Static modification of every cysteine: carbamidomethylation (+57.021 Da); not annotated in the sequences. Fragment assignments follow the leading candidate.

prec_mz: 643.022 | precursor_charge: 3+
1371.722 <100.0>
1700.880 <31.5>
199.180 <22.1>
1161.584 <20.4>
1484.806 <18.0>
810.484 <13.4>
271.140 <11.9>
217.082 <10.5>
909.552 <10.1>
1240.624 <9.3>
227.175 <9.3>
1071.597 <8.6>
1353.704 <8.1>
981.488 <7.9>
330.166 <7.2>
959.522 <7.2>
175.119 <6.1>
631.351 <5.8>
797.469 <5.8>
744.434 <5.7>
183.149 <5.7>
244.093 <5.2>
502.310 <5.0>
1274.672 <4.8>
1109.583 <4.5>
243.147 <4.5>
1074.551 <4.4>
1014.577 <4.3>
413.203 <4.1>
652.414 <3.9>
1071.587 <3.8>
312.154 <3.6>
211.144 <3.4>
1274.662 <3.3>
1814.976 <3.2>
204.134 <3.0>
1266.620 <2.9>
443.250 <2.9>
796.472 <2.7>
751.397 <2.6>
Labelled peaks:
mz,ion
175.119,y1
502.310,y4
631.351,y5
744.434,y6
959.522,y8
1074.551,y9
1161.584,y10
1274.672,y11
1371.722,y12
1484.806,y13
1700.880,y15
227.175,b2
443.250,b4
243.147,y4-NH3 2+
1353.704,y12-H2O
199.180,a2
183.149,internal LP-CO
211.144,internal LP
217.082,internal SE
312.154,internal LSE-H2O
330.166,internal LSE
413.203,internal PLSD
Proposed peptide: ILSELPLSDSQLEAQKR (very high)
PTMs: none
Elemental formula: C83H143N23O29
Calculated mass: 1926.0422 Da
Matched intensity: 73%
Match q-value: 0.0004
Protein match: Pleiotropic regulator 1 (NEMVEDRAFT_v1g247133, A7SSI1)
Location: 124-140
Protein's organism: Nematostella vectensis
Observed mass: 1926.044 Da

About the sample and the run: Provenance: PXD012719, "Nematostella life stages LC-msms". The sample is from Nematostella vectensis. Protein digestion was performed with trypsin. What were the spectra measured on? Q Exactive. Peaks come from MaxQuant's processed lists, in which most multiply charged fragments are given as 1+.